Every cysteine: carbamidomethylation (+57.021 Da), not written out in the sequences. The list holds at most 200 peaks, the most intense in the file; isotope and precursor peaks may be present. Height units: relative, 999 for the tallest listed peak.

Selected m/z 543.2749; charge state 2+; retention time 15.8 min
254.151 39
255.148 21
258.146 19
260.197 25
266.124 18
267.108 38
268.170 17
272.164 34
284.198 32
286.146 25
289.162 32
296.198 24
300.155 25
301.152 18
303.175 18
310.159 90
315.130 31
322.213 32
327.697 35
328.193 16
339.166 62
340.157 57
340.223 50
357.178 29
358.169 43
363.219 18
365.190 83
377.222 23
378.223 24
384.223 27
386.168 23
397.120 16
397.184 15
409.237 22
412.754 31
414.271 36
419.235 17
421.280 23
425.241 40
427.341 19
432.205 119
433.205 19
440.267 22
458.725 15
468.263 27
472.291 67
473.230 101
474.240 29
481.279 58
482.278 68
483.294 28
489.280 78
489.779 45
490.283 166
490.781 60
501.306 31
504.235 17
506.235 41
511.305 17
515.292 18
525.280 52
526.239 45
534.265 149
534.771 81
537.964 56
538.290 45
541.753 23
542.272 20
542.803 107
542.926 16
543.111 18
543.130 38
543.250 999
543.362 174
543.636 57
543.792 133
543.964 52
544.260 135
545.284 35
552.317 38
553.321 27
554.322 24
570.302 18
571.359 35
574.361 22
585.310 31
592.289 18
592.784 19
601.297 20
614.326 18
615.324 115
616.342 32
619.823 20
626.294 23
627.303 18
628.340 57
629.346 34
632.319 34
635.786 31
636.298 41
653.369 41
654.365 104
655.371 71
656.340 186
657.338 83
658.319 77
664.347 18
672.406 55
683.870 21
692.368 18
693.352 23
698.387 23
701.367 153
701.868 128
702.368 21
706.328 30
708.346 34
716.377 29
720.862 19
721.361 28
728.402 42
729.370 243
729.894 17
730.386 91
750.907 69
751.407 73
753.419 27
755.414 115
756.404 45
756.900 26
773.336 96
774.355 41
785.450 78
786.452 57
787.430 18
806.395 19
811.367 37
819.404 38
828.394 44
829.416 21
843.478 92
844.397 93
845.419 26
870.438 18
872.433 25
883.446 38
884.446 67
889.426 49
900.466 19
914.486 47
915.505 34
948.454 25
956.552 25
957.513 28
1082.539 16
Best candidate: QLDPSLPCR
How sure: 0.99
Competing matches: none
Calculated monoisotopic mass: 1084.5335 Da; Measured neutral mass: 1084.535 Da
Interpreted peaks:
339.166  b3-18
340.157  b3-17
357.178  b3
365.190  y6^2+
432.205  y3
433.205  y3 13C
534.265  prec-18^2+
534.771  prec-18^2+ 13C
545.284  y4
632.319  y5
729.370  y6
751.407  b7
844.397  y7

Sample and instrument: Organism: Myxococcus xanthus. Sample conditions: material: cells; treatment: biotin 100 µM and cephalexin 35 µg/ml; time: 4 h; medium: 1% CTT liquid medium; extract: streptavidin enrichment of biotinylated proteins, on-bead tryptic digest. Protein cleavage by trypsin. Tandem mass spectra were obtained on Orbitrap Exploris 480 by means of HCD fragmentation.